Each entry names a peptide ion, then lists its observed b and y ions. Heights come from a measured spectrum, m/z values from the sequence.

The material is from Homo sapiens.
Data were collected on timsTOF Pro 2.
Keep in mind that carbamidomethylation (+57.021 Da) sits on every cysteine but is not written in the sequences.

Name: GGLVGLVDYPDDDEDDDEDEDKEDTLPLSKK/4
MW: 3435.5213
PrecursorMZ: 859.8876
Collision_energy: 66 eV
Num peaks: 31
228.134 455 b3
275.208 455 y2
286.692 663 y5(2+)
327.203 425 b4
362.240 842 y3
384.224 395 b5
475.324 358 y4
497.308 373 b6
572.377 999 y5
596.377 306 b7
711.404 440 b8
759.388 455 y13(2+)
786.508 447 y7
823.910 507 y14(2+)
874.467 246 b9
881.423 432 y15(2+)
901.535 403 y8
938.937 515 y16(2+)
996.450 947 y17(2+)
1030.578 731 y9
1060.971 224 y18(2+)
1158.673 276 y10
1175.998 320 y20(2+)
1233.512 313 y21(2+)
1282.038 462 y22(2+)
1316.600 268 b13
1363.570 574 y23(2+)
1402.742 157 y12
1421.083 343 y24(2+)
1517.769 343 y13
1876.866 164 y16

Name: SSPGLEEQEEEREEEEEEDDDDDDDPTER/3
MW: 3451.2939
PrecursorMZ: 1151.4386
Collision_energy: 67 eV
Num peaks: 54
175.071 116 b2
175.119 71 y1
304.162 70 y2
329.146 61 b4
405.209 122 y3
442.230 43 b5
502.262 999 y4
571.272 64 b6
617.289 162 y5
686.305 31 b12(2+)
700.315 14 b7
732.316 121 y6
750.826 25 b13(2+)
783.272 71 y13(2+)
815.347 113 b14(2+)
828.373 67 b8
847.343 187 y7
847.793 98 y14(2+)
879.869 29 b15(2+)
912.314 77 y15(2+)
944.390 80 b16(2+)
957.416 59 b9
962.370 49 y8
1008.911 105 b17(2+)
1073.433 72 b18(2+)
1077.397 87 y9
1119.407 123 y18(2+)
1130.946 43 b19(2+)
1183.929 30 y19(2+)
1188.459 52 b20(2+)
1192.424 103 y10
1215.501 29 b11
1245.973 56 b21(2+)
1248.450 38 y20(2+)
1303.486 41 b22(2+)
1307.451 23 y11
1312.971 48 y21(2+)
1361.000 47 b23(2+)
1377.000 55 y22(2+)
1418.513 45 b24(2+)
1436.493 69 y12
1441.522 93 y23(2+)
1476.027 77 b25(2+)
1500.645 39 b13
1506.043 62 y24(2+)
1565.536 40 y13
1591.096 11 y26(2+)
1629.688 11 b14
1639.598 53 b28(2+)
1639.622 38 y27(2+)
1694.578 39 y14
1758.730 32 b15
1823.621 43 y15
1887.773 10 b16

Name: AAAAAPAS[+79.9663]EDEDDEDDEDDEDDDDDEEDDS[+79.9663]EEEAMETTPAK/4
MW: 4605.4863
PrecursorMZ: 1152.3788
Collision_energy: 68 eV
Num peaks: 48
214.119 360 b3
218.150 165 y2
285.156 661 b4
315.203 999 y3
356.193 613 b5
389.194 194 y7(2+)
416.250 181 y4
424.713 174 y8(2+)
453.246 187 b6
489.234 227 y9(2+)
517.298 296 y5
524.283 146 b7
553.755 163 y10(2+)
646.341 421 y6
691.281 88 b8
701.776 205 y12(2+)
759.289 110 y13(2+)
777.381 381 y7
816.803 53 y14(2+)
820.324 119 b9
848.418 445 y8
881.324 104 y15(2+)
935.351 139 b10
945.845 157 y16(2+)
977.461 240 y9
1060.872 84 y18(2+)
1064.393 201 b11
1106.503 207 y10
1118.386 46 y19(2+)
1179.420 143 b12
1233.413 205 y21(2+)
1235.546 42 y11
1294.447 141 b13
1297.934 143 y22(2+)
1355.448 75 y23(2+)
1402.544 84 y12
1412.961 44 y24(2+)
1423.490 137 b14
1477.482 88 y25(2+)
1517.571 95 y13
1538.517 172 b15
1592.509 123 y27(2+)
1632.598 148 y14
1653.544 93 b16
1714.544 168 y29(2+)
1761.641 84 y15
1782.586 86 b17
1897.613 49 b18

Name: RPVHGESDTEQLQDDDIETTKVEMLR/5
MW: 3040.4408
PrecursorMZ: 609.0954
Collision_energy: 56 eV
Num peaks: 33
245.648 355 b4(2+)
254.161 341 b2
274.159 434 b5(2+)
338.680 490 b6(2+)
353.230 607 b3
382.196 117 b7(2+)
419.243 392 y3
439.709 999 b8(2+)
490.233 93 b9(2+)
490.288 275 b4
547.310 257 b5
548.286 383 y4
553.797 369 y9(2+)
554.755 373 b10(2+)
610.339 350 y10(2+)
618.784 327 b11(2+)
647.354 360 y5
667.853 486 y11(2+)
676.353 336 b6
763.385 247 b7
775.449 243 y6
876.497 290 y7
878.411 121 b8
977.545 126 y8
979.459 275 b9
1082.526 420 y18(2+)
1106.587 523 y9
1108.502 117 b10
1219.672 322 y10
1276.587 331 y22(2+)
1334.698 191 y11
1349.644 42 b12
1564.752 219 y13

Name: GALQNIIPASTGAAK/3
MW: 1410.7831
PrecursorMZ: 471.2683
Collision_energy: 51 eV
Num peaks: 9
218.150 793 y2
242.150 814 b3
346.208 639 y4
447.256 598 y5
484.251 391 b5
534.288 330 y6
597.336 463 b6
605.325 227 y7
702.378 999 y8

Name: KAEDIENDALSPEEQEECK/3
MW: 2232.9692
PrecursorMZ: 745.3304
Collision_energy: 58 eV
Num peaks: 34
200.139 87 b2
279.150 118 b5(2+)
307.143 735 y2
329.182 219 b3
436.186 200 y3
444.209 582 b4
458.206 213 b8(2+)
476.190 167 y7(2+)
493.725 264 b9(2+)
524.716 541 y8(2+)
557.293 454 b5
565.229 138 y4
568.232 132 y9(2+)
593.783 184 b11(2+)
624.774 147 y10(2+)
642.309 114 b12(2+)
686.336 535 b6
693.287 324 y5
771.352 136 b14(2+)
800.378 114 b7
822.330 318 y6
915.405 689 b8
951.372 202 y7
986.443 999 b9
1044.439 105 b18(2+)
1048.425 836 y8
1099.527 248 b10
1135.457 328 y9
1186.559 190 b11
1248.541 101 y10
1319.578 19 y11
1412.654 47 b13
1434.605 50 y12
1548.648 93 y13

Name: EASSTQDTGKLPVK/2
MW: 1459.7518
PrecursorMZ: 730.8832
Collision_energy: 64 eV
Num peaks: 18
201.087 999 b2
246.181 607 y2
288.119 368 b3
343.234 591 y3
456.318 847 y4
584.413 88 y5
604.257 559 b6
641.434 320 y6
719.284 408 b7
742.482 368 y7
857.509 512 y8
985.568 352 y9
1005.448 280 b10
1086.615 392 y10
1118.532 160 b11
1173.647 392 y11
1215.585 72 b12
1260.679 256 y12

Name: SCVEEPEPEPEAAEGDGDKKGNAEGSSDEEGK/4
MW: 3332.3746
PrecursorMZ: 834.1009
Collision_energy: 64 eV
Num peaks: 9
347.138 797 b3
718.337 596 y14(2+)
804.361 605 y16(2+)
831.319 545 b7
990.425 999 y20(2+)
1008.412 545 y10
1138.991 636 y23(2+)
1252.039 908 y25(2+)
1307.571 353 y13

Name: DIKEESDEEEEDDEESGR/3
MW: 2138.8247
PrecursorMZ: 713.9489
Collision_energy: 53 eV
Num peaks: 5
448.215 999 y4
577.258 756 y5
807.312 526 y7
946.400 621 b8
1065.397 459 y9

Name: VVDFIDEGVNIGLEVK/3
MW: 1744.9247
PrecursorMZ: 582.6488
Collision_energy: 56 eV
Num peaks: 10
199.144 130 b2
246.181 678 y2
314.171 999 b3
461.239 397 b4
545.329 992 y5
574.324 410 b5
658.413 335 y6
772.456 335 y7
928.546 294 y9
1285.700 472 y12